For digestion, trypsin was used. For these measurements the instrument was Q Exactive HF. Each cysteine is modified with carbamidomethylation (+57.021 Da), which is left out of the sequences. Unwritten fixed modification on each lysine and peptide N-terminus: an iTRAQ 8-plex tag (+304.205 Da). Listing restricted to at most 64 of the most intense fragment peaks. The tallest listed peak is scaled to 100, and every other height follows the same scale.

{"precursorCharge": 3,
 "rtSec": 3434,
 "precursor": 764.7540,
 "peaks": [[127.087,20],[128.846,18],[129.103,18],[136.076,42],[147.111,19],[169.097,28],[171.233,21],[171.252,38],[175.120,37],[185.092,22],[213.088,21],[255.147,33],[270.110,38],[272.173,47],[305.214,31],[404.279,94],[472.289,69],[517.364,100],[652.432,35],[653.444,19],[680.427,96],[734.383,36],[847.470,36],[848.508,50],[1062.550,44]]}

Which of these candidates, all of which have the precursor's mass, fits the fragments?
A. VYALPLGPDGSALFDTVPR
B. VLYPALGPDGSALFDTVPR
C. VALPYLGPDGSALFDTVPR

B, i.e. VLYPALGPDGSALFDTVPR. Looking at matched b and y ions, we get 8 for A, 10 for B and 8 for C.

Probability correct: 99%
Ions assigned: immonium Y (136.076), internal PA (169.097), y(1) (175.120), internal PD-CO (185.092), internal PD (213.088), y(2)-NH3 (255.147), internal GPD (270.110), y(2) (272.173), cleaved tag (305.214), b(1) (404.279), y(4) (472.289), b(2) (517.364), a(3) (652.432), b(3) (680.427), y(6) (734.383), y(7) (847.470), b(5) (848.508), y(10) (1062.550)